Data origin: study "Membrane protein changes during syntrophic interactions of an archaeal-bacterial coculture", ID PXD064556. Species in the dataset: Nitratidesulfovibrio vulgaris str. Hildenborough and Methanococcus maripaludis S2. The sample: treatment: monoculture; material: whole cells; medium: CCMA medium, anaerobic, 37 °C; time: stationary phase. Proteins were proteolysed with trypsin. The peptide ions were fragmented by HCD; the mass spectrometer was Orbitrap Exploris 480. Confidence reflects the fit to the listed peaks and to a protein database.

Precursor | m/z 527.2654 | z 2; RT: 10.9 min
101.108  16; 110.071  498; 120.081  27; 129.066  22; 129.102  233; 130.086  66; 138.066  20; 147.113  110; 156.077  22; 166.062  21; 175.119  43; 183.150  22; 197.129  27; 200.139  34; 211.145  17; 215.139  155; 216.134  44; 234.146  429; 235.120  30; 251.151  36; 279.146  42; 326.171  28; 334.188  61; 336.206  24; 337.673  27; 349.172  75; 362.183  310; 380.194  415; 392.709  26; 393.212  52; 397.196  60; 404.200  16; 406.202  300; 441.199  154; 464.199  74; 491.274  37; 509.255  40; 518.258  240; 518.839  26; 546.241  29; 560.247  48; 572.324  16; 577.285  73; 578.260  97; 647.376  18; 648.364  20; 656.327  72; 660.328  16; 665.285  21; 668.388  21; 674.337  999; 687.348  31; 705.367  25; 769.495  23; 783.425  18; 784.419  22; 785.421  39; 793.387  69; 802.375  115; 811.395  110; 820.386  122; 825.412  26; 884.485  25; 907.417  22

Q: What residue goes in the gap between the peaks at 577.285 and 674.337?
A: The separation is 97.052, consistent with proline (P) at residue mass 97.053.

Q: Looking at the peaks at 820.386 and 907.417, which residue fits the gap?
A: The distance between the peaks is 87.031, which fits the residue mass of serine (S), 87.032.

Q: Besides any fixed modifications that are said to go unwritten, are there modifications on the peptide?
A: None to report.

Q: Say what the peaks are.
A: immonium K at 101.108; immonium H at 110.071; y1-H2O at 129.102; y1-NH3 at 130.086; y1 at 147.113; internal PL-CO at 183.150; internal PL at 211.145; a2 at 215.139; y2-H2O at 216.134; y2 at 234.146; internal HP at 235.120; internal IH at 251.151; internal PLD at 326.171; y6++ at 337.673; y3 at 349.172; b3-H2O at 362.183; b3 at 380.194; y7-H2O++ at 397.196; y7++ at 406.202; internal PLDD at 441.199; y4 at 464.199; precursor-H2O++ at 518.258; b5-H2O at 572.324; y5 at 577.285; y6-H2O at 656.327; y6 at 674.337; b6-H2O at 687.348; y7-H2O at 793.387; b7-H2O at 802.375; y7 at 811.395; b7 at 820.386; b8 at 907.417

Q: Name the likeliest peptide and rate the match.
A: {"EIHPLDDSK": 0.99}